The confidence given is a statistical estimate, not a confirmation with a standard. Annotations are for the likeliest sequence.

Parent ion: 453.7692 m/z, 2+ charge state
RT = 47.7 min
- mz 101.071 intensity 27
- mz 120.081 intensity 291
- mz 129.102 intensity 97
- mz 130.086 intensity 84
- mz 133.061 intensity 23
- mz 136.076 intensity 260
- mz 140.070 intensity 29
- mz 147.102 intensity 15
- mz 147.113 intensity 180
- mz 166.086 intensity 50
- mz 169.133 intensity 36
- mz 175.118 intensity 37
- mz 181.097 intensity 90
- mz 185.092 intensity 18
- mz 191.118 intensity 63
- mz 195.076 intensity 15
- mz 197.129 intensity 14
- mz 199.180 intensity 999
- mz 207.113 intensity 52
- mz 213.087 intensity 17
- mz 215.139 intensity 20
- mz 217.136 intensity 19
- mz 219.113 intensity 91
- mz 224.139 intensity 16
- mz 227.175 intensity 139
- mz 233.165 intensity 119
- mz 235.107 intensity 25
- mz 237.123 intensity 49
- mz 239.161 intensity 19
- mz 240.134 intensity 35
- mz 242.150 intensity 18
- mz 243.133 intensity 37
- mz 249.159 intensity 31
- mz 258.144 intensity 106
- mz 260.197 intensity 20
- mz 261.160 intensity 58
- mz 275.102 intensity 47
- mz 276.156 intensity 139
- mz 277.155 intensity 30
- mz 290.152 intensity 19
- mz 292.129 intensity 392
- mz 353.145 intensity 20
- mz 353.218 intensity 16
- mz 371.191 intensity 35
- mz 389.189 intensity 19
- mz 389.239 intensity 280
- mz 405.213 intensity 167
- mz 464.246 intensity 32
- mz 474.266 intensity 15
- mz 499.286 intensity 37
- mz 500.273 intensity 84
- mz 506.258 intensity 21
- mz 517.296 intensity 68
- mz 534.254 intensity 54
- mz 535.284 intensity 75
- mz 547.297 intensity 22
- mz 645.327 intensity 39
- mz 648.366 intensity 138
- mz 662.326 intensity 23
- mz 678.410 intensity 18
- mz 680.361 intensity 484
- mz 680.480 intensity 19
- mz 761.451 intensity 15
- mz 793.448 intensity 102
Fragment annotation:
147.113,y1
276.156,y2
389.239,y3
517.296,y4
680.361,y5
793.448,y6
227.175,b2
129.102,y1-H2O
130.086,y1-NH3
258.144,y2-H2O
499.286,y4-H2O
500.273,y4-NH3
199.180,a2
215.139,int LE-CO
242.150,int QL
243.133,int LE
249.159,int IY-CO
277.155,int IY
292.129,int YQ
371.191,int QLE
405.213,int IYQ
534.254,int YQLE
101.071,immonium Q
136.076,immonium Y
Candidates:
- LIYQLEK: near certain, 99%
Mods: none
Theoretical neutral mass: 905.5222 Da
Mass error: +1.8 ppm
Bond coverage: 6 of 6
Observed mass: 905.524 Da

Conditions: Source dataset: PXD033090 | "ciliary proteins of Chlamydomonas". Sample organism: Chlamydomonas reinhardtii. Protein digestion was performed with trypsin. The instrument in this experiment was Q Exactive HF; ions were fragmented by HCD.